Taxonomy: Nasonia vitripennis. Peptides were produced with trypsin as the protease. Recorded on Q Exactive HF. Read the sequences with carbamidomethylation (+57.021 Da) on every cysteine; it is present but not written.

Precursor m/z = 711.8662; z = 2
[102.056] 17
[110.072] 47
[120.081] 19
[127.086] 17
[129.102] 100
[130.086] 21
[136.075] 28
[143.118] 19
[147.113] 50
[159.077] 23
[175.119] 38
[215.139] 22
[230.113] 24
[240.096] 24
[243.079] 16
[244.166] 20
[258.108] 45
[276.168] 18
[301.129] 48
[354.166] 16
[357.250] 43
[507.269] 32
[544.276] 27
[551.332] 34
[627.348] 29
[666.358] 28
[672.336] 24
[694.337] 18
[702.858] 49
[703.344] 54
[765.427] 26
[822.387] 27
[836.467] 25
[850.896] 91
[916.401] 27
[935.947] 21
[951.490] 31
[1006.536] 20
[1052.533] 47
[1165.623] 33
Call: QEITDAVDGHPIK [99%]
Mass error: +2.0 ppm
Matched intensity: 53%
Order taken from the database: Q1-E2, G9-H10, P11-I12
Peak identities: y1 = 147.11, y3 = 357.25, y5 = 551.33, y6 = 666.36, y7 = 765.43, y8 = 836.47, y9 = 951.49, y10 = 1052.53, y11 = 1165.62, b2 = 258.11, y1-H2O = 129.10, y1-NH3 = 130.09, b2-H2O = 240.10, b3-NH3 = 354.17, a2 = 230.11, p-H2O++ = 702.86, int(IT) = 215.14, imm(E) = 102.06, imm(H) = 110.07